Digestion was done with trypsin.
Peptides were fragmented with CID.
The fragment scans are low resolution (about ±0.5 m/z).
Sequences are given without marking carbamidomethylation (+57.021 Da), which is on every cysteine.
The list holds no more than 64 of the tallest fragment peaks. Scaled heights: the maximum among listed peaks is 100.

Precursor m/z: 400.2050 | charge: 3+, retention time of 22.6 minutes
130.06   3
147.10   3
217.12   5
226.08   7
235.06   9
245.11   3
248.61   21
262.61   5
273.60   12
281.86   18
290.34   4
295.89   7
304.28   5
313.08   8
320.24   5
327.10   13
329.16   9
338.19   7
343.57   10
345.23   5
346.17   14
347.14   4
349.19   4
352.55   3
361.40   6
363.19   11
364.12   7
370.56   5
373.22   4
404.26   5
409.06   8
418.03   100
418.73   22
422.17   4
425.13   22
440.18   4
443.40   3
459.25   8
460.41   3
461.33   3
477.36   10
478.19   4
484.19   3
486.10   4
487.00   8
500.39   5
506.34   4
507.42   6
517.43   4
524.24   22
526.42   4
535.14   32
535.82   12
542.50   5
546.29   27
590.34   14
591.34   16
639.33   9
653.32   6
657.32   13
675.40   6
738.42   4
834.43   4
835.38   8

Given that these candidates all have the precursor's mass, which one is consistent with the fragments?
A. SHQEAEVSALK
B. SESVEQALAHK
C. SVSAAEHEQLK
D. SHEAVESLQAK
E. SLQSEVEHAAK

D, peptide SHEAVESLQAK.

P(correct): 99%
Peak assignments:
ion	m/z
y1 +K	147.10
y3 +QA	346.17
y4 +L	459.25
y5 +S	546.29
y5++	273.60
y6 +E	675.40
y6++	338.19
b4	425.13
b5 +V	524.24
b5++	262.61
b6 +E	653.32
b6++	327.10
y1-NH3	130.06
y6-H2O	657.32
b8-H2O	835.38
b8-H2O++	418.03
y3-NH3 or y6-H2O++	329.16
y4 isotope	460.41